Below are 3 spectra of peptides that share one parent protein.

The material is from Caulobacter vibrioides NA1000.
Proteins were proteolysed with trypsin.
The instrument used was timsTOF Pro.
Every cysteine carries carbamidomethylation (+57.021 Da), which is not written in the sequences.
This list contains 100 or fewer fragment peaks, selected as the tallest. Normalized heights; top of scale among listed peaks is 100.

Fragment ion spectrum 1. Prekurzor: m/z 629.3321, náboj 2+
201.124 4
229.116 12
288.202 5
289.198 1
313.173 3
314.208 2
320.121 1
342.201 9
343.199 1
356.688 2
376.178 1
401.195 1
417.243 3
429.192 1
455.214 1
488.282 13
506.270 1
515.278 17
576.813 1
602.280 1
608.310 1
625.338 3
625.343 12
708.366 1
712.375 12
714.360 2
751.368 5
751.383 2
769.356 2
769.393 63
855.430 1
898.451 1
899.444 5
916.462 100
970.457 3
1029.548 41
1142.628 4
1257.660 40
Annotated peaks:
ion	m/z
y8	916.462
y7	769.393
y9	1029.548
parent	1257.660
y9++	515.278
y4	488.282
y6	712.375
y5	625.343
b2	229.116
b3	342.201
y2	288.202
y8-NH3	899.444
y10	1142.628
a2	201.124
y3	417.243
y5++	313.173
b9	970.457
y7-H2O	751.383
a3	314.208
y6++	356.688
y8-H2O	898.451
y5-NH3	608.310
y9-H2O++	506.270
Best hit: DLIFGSHAELR
How sure: 99%
Runners-up: none

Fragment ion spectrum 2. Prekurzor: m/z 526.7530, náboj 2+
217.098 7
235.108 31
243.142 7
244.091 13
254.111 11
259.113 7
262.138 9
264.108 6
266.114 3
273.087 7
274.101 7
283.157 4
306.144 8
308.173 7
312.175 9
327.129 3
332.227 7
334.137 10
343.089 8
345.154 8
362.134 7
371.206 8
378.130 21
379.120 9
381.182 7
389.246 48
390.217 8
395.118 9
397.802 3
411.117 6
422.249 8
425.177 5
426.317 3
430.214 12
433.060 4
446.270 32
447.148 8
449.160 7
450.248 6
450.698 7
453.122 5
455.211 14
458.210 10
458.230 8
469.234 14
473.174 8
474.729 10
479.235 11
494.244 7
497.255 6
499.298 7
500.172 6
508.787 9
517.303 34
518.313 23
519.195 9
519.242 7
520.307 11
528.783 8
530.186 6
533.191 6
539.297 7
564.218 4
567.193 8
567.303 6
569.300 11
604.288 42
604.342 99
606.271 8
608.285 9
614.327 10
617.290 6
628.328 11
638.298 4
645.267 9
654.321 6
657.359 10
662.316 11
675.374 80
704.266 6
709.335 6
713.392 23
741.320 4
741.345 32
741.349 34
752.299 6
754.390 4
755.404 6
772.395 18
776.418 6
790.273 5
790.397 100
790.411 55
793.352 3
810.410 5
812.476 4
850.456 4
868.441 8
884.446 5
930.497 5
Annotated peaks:
ion	m/z
y7	604.342
y8	675.374
y9	790.411
y4	389.246
y6	517.303
y5	446.270
a2	235.108
b3	378.130
y9-H2O	772.395
y10++	469.234
internal FN[+0.9840]A	334.137
y8-H2O	657.359
y3	332.227
internal GGK	243.142
internal N[+0.9840]AS	274.101
b4	449.160
b8-NH3	704.266
Best hit: DFN[+0.9840]ASAGGGKK
How sure: 99%
Runners-up: none

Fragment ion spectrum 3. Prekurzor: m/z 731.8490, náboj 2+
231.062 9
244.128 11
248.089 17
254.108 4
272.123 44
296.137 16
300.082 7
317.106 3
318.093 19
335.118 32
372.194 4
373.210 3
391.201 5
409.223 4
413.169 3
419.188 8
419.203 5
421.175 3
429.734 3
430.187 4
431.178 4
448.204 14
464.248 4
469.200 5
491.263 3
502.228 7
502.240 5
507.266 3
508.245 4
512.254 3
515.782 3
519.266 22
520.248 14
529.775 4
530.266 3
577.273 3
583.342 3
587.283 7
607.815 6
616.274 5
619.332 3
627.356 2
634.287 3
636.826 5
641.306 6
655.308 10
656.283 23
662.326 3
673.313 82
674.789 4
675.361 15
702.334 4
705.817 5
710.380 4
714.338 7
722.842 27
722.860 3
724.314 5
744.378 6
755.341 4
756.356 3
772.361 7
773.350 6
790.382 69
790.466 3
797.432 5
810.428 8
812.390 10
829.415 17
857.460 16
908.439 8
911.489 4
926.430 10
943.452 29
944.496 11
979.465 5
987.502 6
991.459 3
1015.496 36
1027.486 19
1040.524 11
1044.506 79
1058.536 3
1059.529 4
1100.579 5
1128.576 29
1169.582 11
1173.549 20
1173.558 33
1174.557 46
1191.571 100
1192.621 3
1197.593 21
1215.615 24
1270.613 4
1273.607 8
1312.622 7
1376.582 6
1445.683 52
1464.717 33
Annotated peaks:
ion	m/z
y11	1191.571
y7	673.313
y10	1044.506
b7	790.382
y11-NH3	1174.557
b3	272.123
b10	1015.496
y11-H2O	1173.558
y3	335.118
b11	1128.576
y9	943.452
parent-H2O++	722.842
b12	1215.615
y7-NH3	656.283
internal FTNR	519.266
b12-H2O	1197.593
y10-NH3	1027.486
y3-NH3	318.093
y2	248.089
y8	829.415
y4	448.204
b5	520.248
a3	244.128
y8-NH3	812.390
b9-H2O	926.430
y7-H2O	655.308
y2-NH3	231.062
b4	419.188
y12-NH3	1273.607
y11-H2O++	587.283
b7-H2O	772.361
b5-H2O	502.228
b13-NH3	1312.622
b7-NH3	773.350
a10	987.502
a11	1100.579
b6-H2O	616.274
y12-H2O++	636.826
b10++	508.245
y4-H2O	430.187
y4-NH3	431.178
y3-H2O	317.106
b6	634.287
Best hit: DGVFTNRPGALSND
How sure: 99%
Runners-up: none

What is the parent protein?
Catalase-peroxidase (katG, O31066).

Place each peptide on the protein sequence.
DFNASAGGGKK (513-523), DGVFTNRPGALSND (630-643), DLIFGSHAELR (681-691).

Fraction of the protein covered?
They cover 36 of 727 residues (5%).